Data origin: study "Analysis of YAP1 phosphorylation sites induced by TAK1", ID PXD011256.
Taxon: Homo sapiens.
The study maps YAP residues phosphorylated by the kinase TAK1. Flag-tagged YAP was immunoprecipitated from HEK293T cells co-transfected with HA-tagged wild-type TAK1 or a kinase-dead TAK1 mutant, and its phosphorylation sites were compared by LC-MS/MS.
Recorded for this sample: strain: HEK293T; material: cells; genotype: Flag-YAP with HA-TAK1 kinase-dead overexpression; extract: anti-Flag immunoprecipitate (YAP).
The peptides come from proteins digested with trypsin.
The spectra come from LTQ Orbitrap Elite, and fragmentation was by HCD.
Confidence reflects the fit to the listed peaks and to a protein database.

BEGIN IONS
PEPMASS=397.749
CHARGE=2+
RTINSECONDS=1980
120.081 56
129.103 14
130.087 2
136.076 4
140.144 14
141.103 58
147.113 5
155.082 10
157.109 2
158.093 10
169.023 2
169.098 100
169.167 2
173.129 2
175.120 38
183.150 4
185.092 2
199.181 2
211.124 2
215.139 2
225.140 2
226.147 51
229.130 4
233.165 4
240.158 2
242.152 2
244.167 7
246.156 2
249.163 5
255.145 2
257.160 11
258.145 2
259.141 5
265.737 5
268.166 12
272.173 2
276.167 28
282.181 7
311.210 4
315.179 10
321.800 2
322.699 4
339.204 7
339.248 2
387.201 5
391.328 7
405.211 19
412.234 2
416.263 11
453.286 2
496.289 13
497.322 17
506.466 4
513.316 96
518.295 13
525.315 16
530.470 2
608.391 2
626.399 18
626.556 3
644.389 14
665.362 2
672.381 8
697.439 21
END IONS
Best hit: PALPGLAR
Probability correct: 99%
Other possibilities: none close
Modified residues: none | Molecular formula: C36H63N11O9 | Calculated mass: 793.4810 Da | Share of listed intensity explained: 54% | Bond coverage: 6 of 7 | Protein match: HEAT repeat-containing protein 3 (HEATR3, Q7Z4Q2) | Protein positions: 70-77 | Organism: Homo sapiens | Observed mass: 793.483 Da
Annotation: [(175.12, "y1"), (246.16, "y2"), (416.26, "y4"), (513.32, "y5"), (257.16, "y5^2+"), (626.40, "y6"), (697.44, "y7"), (169.10, "b2"), (282.18, "b3"), (157.11, "y1-H2O"), (158.09, "y1-NH3"), (229.13, "y2-NH3"), (496.29, "y5-NH3"), (141.10, "a2"), (155.08, "PG internal"), (242.15, "GLA internal"), (268.17, "LPG internal"), (339.20, "ALPG internal")]